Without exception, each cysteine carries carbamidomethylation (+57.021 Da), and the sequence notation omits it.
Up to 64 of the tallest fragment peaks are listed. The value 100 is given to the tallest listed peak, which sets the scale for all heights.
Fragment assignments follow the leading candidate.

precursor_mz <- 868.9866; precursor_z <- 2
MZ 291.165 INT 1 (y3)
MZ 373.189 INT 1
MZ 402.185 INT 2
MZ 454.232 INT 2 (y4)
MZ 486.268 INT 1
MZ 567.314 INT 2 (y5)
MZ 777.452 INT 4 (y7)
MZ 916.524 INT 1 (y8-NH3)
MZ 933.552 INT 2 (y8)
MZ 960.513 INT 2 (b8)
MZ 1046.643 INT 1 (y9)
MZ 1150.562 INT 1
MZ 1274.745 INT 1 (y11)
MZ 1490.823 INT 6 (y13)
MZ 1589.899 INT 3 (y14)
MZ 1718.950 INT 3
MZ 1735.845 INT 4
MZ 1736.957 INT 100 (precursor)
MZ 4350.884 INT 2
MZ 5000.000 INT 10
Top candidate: FVSEDILRPLLYSGK (0.99)
Molecular formula: C81H129N19O23; Calculated monoisotopic mass: 1735.9509 Da; Error: +4.5 ppm; Explained intensity: 84%; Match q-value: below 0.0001; Neutral mass: 1735.959 Da

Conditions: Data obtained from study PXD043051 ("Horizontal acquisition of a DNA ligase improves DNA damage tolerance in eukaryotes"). The analysed material came from Adineta vaga. Sample details: material: whole animal soluble protein extract. Proteins were cut into peptides with trypsin. Instrument: timsTOF Pro.